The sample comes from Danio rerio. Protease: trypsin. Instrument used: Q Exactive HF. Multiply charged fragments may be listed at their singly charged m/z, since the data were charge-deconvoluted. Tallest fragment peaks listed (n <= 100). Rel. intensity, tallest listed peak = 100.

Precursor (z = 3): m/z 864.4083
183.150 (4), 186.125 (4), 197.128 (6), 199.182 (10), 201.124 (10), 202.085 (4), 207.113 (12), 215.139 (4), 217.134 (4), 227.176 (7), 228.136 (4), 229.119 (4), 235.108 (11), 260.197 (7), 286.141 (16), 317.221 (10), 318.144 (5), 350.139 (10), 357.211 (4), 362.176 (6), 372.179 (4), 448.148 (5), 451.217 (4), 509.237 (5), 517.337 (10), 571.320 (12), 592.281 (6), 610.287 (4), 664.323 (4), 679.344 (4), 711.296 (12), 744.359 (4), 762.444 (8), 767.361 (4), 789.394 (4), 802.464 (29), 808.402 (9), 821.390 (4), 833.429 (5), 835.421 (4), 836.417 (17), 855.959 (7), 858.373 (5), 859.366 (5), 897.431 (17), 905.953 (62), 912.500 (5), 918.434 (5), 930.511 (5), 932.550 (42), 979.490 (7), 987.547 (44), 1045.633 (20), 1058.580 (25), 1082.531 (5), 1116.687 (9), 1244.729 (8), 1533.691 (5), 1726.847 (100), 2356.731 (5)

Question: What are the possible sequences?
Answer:
1) AYDPTYFTVDC[Carbamidomethyl]AEAGQGDISIGIK (prob. 0.90)

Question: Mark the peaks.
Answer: a2 = 207.113, b2 = 235.108, y2 = 260.197, internal-GDI = 286.141, y3 = 317.221, b3 = 350.139, internal-PTYF = 509.237, y5 = 517.337, internal-PTYFT = 610.287, b6 = 711.296, y15(2+) = 767.361, y8 = 802.464, b7 = 858.373, y9-H2O = 912.500, y9 = 930.511, y10 = 987.547, y11 = 1058.580, y15 = 1533.691

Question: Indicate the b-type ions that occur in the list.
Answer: b2, b3, b6 and b7.

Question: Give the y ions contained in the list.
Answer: y2, y3, y5, y8, y9, y10, y11 and y15.

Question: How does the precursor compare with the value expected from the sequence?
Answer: Calculated m/z: 864.4039; error: +5.1 ppm.

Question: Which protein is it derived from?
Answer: Filamin-A isoform X1 (flna, A0A8M3AYA1), residues 790 to 813.